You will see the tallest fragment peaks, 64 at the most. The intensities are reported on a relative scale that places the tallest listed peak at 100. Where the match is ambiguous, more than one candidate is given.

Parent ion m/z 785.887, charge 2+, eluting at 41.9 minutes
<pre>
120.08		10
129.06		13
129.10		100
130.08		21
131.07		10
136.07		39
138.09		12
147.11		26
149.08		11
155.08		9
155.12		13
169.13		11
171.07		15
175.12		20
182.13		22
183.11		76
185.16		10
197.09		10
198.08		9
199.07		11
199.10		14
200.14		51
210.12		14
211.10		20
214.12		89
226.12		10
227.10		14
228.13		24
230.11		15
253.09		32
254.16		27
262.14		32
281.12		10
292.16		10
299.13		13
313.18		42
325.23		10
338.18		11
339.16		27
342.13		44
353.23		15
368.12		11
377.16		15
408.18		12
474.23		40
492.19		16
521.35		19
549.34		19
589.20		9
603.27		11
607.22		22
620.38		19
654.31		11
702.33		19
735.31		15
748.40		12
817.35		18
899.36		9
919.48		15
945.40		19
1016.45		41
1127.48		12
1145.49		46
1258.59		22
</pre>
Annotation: 175.12 [y1], 197.09 [b2-NH3], 214.12 [b2], 313.18 [b3], 474.23 [y4], 603.27 [y5], 702.33 [y6], 817.35 [y7], 945.40 [y8], 1016.45 [y9], 1127.48 [y10-H2O], 1145.49 [y10], 1258.59 [y11]
Sequence: VNVIEAQDVEPSDR
ID confidence: almost certain, 99%
Chemical formula: C65H107N19O26
Calculated monoisotopic mass: 1569.7635 Da
Intensity explained: 28%
Bond coverage: 10 of 13
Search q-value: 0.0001
Source protein: FT-interacting protein 1 (FTIP1, Q9FL59)
Position in protein: 221-234
Neutral mass: 1569.759 Da
Residues whose order the peaks leave open: V1-N2, P11-D13

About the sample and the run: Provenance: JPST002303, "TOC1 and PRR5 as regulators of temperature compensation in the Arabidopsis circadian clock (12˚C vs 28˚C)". Organism(s): Arabidopsis thaliana. Enzyme: trypsin. The fragmentation method was HCD, and the measurements were made on Orbitrap Exploris 480.